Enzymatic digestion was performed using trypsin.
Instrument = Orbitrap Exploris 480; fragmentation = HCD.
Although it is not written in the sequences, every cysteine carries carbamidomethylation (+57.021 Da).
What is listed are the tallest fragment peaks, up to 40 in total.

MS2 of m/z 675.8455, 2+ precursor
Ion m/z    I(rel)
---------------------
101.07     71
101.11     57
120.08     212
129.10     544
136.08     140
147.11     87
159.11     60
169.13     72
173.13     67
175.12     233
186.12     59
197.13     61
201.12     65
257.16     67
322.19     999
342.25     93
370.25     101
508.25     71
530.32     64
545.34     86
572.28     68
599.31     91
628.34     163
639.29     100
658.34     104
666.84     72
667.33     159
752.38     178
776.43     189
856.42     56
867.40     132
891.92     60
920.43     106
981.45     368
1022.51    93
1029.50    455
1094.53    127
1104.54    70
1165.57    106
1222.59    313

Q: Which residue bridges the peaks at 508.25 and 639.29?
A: Delta = 131.04; match: methionine (M) (residue mass 131.04).

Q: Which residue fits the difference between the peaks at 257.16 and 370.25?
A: It works out to 113.09, which fits leucine or isoleucine (L/I) (residue mass 113.08).

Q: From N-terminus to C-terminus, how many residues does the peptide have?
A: Peptide length = 12 residues.

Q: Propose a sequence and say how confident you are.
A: KGAINDLMADFR
Conf.: 99%
Other candidates: n/a

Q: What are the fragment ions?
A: a1 (101.11), imm(F) (120.08), y1 (175.12), b2 (186.12), b3 (257.16), y2 (322.19), a4 (342.25), b4 (370.25), y4 (508.25), b6 (599.31), y5 (639.29), precursor-H2O++ (666.84), precursor-NH3++ (667.33), y6 (752.38), y7 (867.40), y8 (981.45), b10 (1029.50), y9 (1094.53), y10 (1165.57), y11 (1222.59)

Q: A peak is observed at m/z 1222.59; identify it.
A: The identity of the m/z 1222.59 peak is y11: the last 11 residues (GAINDLMADFR), charge 1+.